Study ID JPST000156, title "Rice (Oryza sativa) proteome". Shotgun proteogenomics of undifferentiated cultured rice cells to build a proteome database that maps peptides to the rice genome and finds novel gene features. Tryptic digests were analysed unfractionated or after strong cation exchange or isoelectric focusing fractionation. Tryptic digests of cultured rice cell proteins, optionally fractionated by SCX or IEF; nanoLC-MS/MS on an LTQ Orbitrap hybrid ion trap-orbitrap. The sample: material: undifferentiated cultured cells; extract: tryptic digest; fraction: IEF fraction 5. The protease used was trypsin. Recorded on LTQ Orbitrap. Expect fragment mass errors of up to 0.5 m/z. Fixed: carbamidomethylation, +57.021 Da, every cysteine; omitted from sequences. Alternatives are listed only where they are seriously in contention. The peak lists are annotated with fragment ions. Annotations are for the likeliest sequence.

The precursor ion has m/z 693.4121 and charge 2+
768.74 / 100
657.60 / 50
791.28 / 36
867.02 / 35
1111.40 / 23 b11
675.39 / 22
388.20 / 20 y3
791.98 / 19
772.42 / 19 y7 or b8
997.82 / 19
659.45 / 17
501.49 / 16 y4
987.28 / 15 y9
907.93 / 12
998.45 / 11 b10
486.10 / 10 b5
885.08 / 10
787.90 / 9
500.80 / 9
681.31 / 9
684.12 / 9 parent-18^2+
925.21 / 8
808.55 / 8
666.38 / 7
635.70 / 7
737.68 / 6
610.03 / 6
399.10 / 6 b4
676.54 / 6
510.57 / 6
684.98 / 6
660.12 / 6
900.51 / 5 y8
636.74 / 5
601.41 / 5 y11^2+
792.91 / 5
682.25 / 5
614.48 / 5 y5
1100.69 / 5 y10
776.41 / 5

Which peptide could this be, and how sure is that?
[Acetyl]-AATISQASLLLQK
Est. probability: 99%

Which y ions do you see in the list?
y3, y4, y5, y8, y9, y10 and y11.